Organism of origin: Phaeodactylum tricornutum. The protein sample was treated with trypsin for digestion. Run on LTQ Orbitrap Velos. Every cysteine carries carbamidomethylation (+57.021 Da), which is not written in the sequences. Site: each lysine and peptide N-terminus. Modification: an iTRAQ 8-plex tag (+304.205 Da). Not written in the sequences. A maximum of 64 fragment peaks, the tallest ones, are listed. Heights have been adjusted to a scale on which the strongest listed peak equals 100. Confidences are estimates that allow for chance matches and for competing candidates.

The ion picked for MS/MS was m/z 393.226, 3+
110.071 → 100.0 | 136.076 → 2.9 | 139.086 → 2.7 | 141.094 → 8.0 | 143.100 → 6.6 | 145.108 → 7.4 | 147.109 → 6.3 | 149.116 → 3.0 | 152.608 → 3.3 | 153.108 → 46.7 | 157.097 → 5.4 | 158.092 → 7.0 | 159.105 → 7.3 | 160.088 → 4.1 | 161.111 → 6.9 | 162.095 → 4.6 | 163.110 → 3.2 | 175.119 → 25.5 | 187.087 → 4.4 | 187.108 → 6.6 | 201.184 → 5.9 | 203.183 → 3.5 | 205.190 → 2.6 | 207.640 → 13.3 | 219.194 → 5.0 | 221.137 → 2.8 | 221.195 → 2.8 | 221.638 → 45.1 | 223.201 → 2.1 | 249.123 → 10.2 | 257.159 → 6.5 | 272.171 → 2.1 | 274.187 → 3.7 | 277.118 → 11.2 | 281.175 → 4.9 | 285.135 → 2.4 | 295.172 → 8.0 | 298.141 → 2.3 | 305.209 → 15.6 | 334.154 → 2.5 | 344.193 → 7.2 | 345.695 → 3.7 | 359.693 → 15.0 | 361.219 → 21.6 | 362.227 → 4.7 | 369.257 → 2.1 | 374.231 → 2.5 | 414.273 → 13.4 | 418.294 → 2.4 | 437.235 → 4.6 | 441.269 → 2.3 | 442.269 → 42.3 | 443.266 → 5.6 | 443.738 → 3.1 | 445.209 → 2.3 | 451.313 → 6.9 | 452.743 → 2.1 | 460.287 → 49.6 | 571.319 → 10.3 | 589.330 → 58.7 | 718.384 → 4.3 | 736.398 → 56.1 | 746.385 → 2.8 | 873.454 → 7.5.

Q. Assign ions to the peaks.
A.
110.07  imm H
158.09  y(1)-NH3
175.12  y(1)
187.11  internal VS
221.64  b(1)++
249.12  internal FE-CO
257.16  y(2)-NH3
274.19  y(2)
277.12  internal FE
295.17  b(2)++
305.21  whole tag
344.19  y(3)-NH3
359.69  b(3)++
361.22  y(3)
414.27  a(1)
442.27  b(1)
443.27  y(4)-NH3
443.74  b(5)-H2O++
452.74  b(5)++
460.29  y(4)
571.32  b(2)-H2O
589.33  b(2)
718.38  b(3)
736.40  y(6)

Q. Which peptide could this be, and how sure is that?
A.
1) HFEVSVR, high, 99%

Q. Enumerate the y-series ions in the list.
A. y1, y2, y3, y4 and y6.

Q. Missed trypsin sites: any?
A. None.